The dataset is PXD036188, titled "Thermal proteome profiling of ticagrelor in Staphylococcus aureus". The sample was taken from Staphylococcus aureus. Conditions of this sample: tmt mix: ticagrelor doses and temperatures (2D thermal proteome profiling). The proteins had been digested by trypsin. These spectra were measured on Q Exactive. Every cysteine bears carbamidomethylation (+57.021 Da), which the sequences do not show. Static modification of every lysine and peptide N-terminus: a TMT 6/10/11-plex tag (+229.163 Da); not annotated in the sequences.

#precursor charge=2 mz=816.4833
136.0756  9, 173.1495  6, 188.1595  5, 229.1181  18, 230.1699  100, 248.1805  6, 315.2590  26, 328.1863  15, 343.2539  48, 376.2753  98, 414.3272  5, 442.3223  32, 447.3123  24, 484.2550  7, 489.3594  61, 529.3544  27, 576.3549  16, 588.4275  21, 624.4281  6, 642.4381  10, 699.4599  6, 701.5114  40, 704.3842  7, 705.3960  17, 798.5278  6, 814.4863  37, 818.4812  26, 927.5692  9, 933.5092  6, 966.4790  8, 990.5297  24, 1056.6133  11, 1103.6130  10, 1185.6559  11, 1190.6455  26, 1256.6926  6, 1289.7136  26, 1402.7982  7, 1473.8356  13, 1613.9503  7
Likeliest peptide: IVSLGDIEEAK
Probability: 0.99
PTMs: only the fixed ones | Monoisotopic mass: 1630.9547 Da | Error: -1.6 ppm | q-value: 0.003 | Specificity: one end was not made by the enzyme | Order taken from the database: none
Fragment annotation: y1 +K = 376.2753 | y2 +A = 447.3123 | y3 +E = 576.3549 | y4 +E = 705.3960 | y5 +I = 818.4812 | y6 +D = 933.5092 | y7 +G = 990.5297 | y8 +L = 1103.6130 | y9 +S = 1190.6455 | y10 +V = 1289.7136 | b1 +I = 343.2539 | b2 +V = 442.3223 | b3 +S = 529.3544 | b4 +L = 642.4381 | b5 +G = 699.4599 | b6 +D = 814.4863 | b7 +I = 927.5692 | b8 +E = 1056.6133 | b9 +E = 1185.6559 | b10 +A = 1256.6926 | b4-18 = 624.4281 | a1 = 315.2590 | a2 = 414.3272 | int(DI) = 229.1181 | intact tag = 230.1699